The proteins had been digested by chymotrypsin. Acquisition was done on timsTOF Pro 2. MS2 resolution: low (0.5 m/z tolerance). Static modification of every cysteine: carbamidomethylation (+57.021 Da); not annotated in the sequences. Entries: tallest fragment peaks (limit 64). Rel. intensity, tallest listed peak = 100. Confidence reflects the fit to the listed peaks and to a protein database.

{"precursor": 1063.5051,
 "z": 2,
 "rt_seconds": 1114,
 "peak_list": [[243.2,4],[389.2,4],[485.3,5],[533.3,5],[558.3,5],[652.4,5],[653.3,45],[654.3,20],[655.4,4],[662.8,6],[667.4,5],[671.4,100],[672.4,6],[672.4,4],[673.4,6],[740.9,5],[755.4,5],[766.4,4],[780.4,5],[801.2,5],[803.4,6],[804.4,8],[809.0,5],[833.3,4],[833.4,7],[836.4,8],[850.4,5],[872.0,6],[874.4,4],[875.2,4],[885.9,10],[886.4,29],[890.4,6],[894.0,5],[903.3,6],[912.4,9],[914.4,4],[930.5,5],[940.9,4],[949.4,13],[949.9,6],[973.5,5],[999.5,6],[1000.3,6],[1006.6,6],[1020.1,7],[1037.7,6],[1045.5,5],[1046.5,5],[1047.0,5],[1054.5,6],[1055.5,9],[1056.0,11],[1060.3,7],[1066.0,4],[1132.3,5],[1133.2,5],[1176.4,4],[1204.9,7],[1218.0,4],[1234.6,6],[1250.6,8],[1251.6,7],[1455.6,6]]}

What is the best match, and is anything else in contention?
NKNSNIPGSSANTSTPTVSSY - 99%

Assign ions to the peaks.
243.2: b2 | 558.3: b5 | 653.3: y6 | 671.4: b6 | 672.4: b6 13C | 885.9: b18²⁺ | 912.4: b9 | 999.5: b10 | 1006.6: y20²⁺ | 1055.5: prec-NH3²⁺